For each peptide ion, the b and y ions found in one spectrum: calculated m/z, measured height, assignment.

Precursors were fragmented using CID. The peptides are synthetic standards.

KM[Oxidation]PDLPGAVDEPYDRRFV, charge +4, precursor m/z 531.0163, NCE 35
187.099;0.001 (b3^2)|193.124;0.001 (y4^3)|211.132;0.003 (y3^2)|231.466;0.002 (y5^3)|244.612;0.002 (b4^2)|265.155;0.002 (y2)|276.138;0.009 (b2)|289.182;0.007 (y4^2)
301.154;0.006 (b5^2)|318.171;0.002 (y7^3)|349.681;0.048 (b6^2)|361.186;0.003 (y8^3)|373.190;0.002 (b3)|378.191;0.032 (b7^2)|399.528;0.014 (y9^3)|413.710;0.169 (b8^2)
421.256;0.004 (y3)|428.227;0.006 (y6^2)|432.551;0.145 (y10^3)|456.230;0.040 (y11^3)|463.244;0.090 (b9^2)|475.237;0.005 (y12^3)|476.754;0.034 (y7^2)|488.217;0.040 (b4)
507.588;1.000 (y13^3)|520.758;0.023 (b10^2)|541.275;0.066 (y8^2)|545.283;0.009 (y14^3)|567.603;0.003 (b15^3)|577.357;0.004 (y4)|583.625;0.020 (y15^3)|585.279;0.021 (b11^2)
598.788;0.214 (y9^2)|601.301;0.253 (b5)|615.976;0.023 (y16^3)|619.637;0.006 (b16^3)|633.805;0.008 (b12^2)|648.323;0.156 (y10^2)|664.988;0.008 (y17^3)|668.660;0.025 (b17^3)
683.841;0.081 (y11^2)|692.384;0.004 (y5)|698.354;0.005 (b6)|712.352;0.309 (y12^2)|715.337;0.003 (b13^2)|755.376;0.038 (b7)|760.878;0.109 (y13^2)|772.851;0.003 (b14^2)
817.420;0.002 (y14^2)|826.413;0.048 (b8)|855.447;0.001 (y6)|923.460;0.001 (y16^2)|925.481;0.002 (b9)|1040.508;0.001 (b10)

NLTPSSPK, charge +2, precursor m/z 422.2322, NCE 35
147.113;0.001 (y1)|209.618;0.001 (y4^2)|228.134;0.427 (b2)|244.166;0.009 (y2)|258.145;0.018 (y5^2)|308.669;0.009 (y6^2)|329.182;0.190 (b3)|331.198;0.005 (y3)
365.211;0.021 (y7^2)|418.230;0.001 (y4)|513.267;0.002 (b5)|515.282;0.500 (y5)|600.299;0.003 (b6)|616.330;1.000 (y6)|697.352;0.001 (b7)|729.414;0.006 (y7)

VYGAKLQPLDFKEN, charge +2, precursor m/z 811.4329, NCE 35
262.103;0.014 (y2)|263.139;0.021 (b2)|320.160;0.073 (b3)|390.198;0.098 (y3)|391.198;0.082 (b4)|429.248;0.003 (b8^2)|519.293;0.087 (b5)|537.267;0.430 (y4)
543.303;0.019 (b10^2)|552.290;0.012 (y9^2)|616.338;0.072 (y10^2)|616.837;0.072 (b11^2)|632.377;0.262 (b6)|651.856;0.027 (y11^2)|652.294;0.166 (y5)|680.367;0.336 (y12^2)
680.885;0.336 (b12^2)|745.406;0.974 (b13^2)|760.435;0.972 (b7)|765.378;0.039 (y6)|857.488;0.024 (b8)|862.430;1.000 (y7)|970.572;0.240 (b9)|990.489;0.046 (y8)
1085.599;0.812 (b10)|1103.573;0.230 (y9)|1231.668;0.078 (y10)|1232.667;0.309 (b11)|1302.705;0.010 (y11)|1359.727;0.073 (y12)|1360.762;0.116 (b12)|1489.805;0.002 (b13)
1522.790;0.002 (y13)